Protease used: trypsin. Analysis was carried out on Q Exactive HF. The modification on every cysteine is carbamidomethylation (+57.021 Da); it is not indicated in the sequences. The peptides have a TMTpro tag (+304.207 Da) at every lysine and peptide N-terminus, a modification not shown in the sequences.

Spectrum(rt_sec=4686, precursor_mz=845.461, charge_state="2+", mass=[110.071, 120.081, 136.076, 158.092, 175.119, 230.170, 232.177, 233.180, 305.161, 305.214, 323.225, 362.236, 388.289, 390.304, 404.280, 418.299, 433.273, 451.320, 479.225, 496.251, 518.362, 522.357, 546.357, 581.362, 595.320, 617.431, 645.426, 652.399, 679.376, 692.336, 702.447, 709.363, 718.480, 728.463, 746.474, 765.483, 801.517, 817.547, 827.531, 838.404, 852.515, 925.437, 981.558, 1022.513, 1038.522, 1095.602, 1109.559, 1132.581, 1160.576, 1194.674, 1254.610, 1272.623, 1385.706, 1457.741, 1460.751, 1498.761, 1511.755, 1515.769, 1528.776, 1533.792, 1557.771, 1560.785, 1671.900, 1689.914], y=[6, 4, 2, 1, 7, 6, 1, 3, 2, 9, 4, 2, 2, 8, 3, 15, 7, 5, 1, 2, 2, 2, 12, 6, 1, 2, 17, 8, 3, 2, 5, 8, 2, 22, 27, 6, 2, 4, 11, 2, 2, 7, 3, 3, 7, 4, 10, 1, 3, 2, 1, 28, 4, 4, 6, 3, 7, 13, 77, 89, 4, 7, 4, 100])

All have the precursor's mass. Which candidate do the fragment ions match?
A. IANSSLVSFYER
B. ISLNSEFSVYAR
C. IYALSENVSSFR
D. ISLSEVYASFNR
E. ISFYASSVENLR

C, which is IYALSENVSSFR. How many b and y ions match? 3 for A, 5 for B, 17 for C, 3 for D and 5 for E.

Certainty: almost certain, 99%
Explained peaks: 120.081 is imm. F; 136.076 is imm. Y; 158.092 is y1-NH3; 175.119 is y1; 305.161 is y2-NH3; 305.214 is tag ion; 390.304 is a1; 418.299 is b1; 479.225 is y4-NH3; 496.251 is y4; 581.362 is b2; 595.320 is y5; 652.399 is b3; 692.336 is y6-NH3; 709.363 is y6; 765.483 is b4; 838.404 is y7; 852.515 is b5; 925.437 is y8; 981.558 is b6; 1038.522 is y9; 1095.602 is b7; 1109.559 is y10; 1194.674 is b8; 1254.610 is y11-H2O; 1272.623 is y11; 1689.914 is parent